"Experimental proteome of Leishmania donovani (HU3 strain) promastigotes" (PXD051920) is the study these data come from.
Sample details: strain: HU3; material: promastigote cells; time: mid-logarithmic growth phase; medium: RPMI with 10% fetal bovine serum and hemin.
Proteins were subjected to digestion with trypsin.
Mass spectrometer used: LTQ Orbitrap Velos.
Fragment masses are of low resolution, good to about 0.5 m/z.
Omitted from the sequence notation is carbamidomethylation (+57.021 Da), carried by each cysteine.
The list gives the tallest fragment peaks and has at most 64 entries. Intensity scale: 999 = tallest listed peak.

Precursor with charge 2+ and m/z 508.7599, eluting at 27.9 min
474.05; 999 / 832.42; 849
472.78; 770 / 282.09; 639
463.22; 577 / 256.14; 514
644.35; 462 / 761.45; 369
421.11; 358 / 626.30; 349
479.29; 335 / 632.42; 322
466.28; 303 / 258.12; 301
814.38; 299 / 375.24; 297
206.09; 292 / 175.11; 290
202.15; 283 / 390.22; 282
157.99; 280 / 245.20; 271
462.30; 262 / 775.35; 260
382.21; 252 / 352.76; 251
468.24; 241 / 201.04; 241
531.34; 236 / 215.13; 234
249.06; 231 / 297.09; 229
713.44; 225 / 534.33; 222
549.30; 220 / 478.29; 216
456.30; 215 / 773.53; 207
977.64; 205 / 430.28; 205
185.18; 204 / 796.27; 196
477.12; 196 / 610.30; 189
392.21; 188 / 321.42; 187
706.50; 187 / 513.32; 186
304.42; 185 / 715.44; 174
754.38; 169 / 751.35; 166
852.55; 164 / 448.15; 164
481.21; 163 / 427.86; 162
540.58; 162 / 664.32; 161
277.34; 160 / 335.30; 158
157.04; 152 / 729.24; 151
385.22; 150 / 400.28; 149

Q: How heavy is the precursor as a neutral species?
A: Result 1015.505 Da; calc: (m/z − 1.00728) × 2.

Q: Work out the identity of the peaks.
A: 175.11 -> y1; 375.24 -> y3; 632.42 -> y5; 761.45 -> y6; 832.42 -> y7; 185.18 -> b2; 256.14 -> b3; 385.22 -> b4; 513.32 -> b5; 713.44 -> b7; 814.38 -> y7-H2O or a8

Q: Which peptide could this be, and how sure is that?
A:
1. LAAEQEAER (confidence 0.99)

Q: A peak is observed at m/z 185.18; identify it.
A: You are looking at b2 at m/z 185.18, which corresponds to the first 2 residues (LA), charge 1+.